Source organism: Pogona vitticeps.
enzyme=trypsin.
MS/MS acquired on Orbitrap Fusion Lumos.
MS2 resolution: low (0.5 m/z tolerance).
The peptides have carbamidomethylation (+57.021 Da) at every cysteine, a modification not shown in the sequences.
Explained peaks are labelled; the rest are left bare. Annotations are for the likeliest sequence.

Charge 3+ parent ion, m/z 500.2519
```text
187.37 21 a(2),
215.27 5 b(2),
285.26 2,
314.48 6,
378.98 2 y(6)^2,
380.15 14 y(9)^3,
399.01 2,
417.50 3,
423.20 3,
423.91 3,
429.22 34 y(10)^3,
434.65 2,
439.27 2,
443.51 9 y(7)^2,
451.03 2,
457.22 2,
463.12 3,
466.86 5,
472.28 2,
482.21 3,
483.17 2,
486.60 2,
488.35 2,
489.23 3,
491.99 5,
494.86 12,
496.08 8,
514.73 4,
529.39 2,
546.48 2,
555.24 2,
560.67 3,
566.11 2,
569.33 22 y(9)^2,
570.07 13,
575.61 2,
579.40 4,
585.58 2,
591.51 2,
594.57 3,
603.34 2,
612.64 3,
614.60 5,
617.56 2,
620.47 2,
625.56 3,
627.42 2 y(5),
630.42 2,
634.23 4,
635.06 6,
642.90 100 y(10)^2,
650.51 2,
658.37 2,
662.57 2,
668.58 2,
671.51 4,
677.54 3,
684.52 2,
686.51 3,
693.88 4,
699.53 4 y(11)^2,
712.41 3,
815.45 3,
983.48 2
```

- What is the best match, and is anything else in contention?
  TIFHDEEQRAPR
Assignment confidence: 99%

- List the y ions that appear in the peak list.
  y5, y6, y7, y9, y10 and y11.

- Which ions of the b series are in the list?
  b2.

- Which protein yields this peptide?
  AP-3 complex subunit delta-1 (AP3D1, A0A6J0SJA0), residues 643 to 654.